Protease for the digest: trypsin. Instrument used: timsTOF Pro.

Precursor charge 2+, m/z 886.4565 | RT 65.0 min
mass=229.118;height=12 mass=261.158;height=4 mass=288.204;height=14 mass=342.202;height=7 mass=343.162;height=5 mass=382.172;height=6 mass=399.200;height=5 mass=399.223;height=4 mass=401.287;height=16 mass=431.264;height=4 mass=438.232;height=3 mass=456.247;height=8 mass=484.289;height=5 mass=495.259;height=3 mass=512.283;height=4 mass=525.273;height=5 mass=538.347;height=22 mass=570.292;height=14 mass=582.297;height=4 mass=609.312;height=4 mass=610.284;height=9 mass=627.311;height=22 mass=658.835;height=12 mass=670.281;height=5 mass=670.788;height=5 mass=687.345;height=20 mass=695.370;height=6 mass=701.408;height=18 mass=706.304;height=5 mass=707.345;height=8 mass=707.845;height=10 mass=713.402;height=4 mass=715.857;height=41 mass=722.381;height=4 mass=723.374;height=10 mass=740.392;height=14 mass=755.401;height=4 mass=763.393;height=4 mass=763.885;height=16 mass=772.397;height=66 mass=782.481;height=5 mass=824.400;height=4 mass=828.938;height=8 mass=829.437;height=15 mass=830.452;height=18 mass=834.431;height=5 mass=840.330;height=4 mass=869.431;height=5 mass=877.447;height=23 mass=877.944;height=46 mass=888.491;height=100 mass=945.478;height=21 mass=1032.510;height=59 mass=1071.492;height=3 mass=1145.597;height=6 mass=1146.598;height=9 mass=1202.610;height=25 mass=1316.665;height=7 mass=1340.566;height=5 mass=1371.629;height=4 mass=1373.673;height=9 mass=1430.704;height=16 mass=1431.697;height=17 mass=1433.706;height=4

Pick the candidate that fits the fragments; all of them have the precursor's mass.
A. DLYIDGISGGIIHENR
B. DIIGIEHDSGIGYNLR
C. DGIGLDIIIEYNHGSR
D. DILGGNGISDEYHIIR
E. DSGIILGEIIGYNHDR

D, DILGGNGISDEYHIIR.

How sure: 99%
Identified fragments: y2 288.204, y3 401.287, y4 538.347, y5 701.408, y6 830.452, y7 945.478, y8 1032.510, y9 1145.597, y10 1202.610, y11 1316.665, y11++ 658.835, y12 1373.673, y12++ 687.345, y13 1430.704, y13++ 715.857, y14++ 772.397, y15++ 828.938, b2 229.118, b3 342.202, b4 399.223, b5 456.247, b6 570.292, b7 627.311, b8 740.392, b11 1071.492, b13 1371.629, y13-NH3++ 707.345, y14-H2O++ 763.393, y14-NH3++ 763.885, b5-H2O 438.232, b7-NH3 610.284, b8-H2O 722.381, b8-NH3 723.374, precursor-H2O++ 877.447, precursor-NH3++ 877.944, y13-NH3++ isotope 707.845, y15++ isotope 829.437, y13 isotope 1431.697